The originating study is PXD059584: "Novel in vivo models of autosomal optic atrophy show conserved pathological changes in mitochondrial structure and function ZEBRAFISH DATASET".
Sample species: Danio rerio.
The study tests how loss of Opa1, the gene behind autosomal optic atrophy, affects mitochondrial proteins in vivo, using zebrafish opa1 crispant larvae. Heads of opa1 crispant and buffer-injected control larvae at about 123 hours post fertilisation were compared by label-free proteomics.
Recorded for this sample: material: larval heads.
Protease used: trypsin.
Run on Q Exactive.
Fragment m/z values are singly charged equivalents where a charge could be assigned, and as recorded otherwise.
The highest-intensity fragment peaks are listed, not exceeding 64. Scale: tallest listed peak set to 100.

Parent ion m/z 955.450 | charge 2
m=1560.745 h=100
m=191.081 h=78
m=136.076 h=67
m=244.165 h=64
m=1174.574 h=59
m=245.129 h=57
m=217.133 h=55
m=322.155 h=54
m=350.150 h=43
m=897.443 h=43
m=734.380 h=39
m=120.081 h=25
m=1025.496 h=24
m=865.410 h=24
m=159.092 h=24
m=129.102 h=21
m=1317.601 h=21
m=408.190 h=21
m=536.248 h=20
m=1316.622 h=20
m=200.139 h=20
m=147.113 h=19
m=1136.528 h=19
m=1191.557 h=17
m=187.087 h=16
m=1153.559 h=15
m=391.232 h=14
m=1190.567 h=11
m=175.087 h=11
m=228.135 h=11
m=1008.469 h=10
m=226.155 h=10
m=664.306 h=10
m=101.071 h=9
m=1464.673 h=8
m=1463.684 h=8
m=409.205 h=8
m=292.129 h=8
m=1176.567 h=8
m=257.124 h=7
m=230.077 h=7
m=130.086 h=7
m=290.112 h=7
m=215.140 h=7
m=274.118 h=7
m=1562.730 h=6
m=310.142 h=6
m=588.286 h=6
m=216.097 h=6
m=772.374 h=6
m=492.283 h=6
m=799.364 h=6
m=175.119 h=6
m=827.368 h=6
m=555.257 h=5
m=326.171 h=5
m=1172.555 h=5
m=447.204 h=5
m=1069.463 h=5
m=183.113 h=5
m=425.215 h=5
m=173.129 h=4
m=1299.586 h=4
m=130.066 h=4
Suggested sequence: YWPFYQQYGGQTFPK, probability 99%
Molecular formula: C95H120N20O23
Monoisotopic mass: 1908.8835 Da
Share of listed intensity explained: 69%
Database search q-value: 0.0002
Protein: Glycine amidinotransferase, mitochondrial (gatm, Q6PH19)
Residues: 102-116
Protein's organism: Danio rerio
Order taken from the database: Y1-W2, G9-Q11
Fragment ions: {"101.071": "Imm-Q", "120.081": "Imm-F", "129.102": "y1-H2O", "130.086": "y1-NH3", "136.076": "Imm-Y", "147.113": "y1", "159.092": "Imm-W", "217.133": "int PF-CO", "226.155": "y2-H2O", "244.165": "y2", "245.129": "int PF", "257.124": "int QQ", "292.129": "int YQ", "322.155": "a2", "350.150": "b2", "391.232": "y3", "408.190": "int PFY", "447.204": "b3", "492.283": "y4", "536.248": "int PFYQ", "664.306": "int PFYQQ", "734.380": "y7", "827.368": "int PFYQQY", "865.410": "y14-NH3++", "897.443": "y8", "1008.469": "y9-NH3", "1025.496": "y9", "1136.528": "y10-NH3", "1153.559": "y10", "1299.586": "y11-NH3", "1316.622": "y11", "1463.684": "y12", "1560.745": "y13"}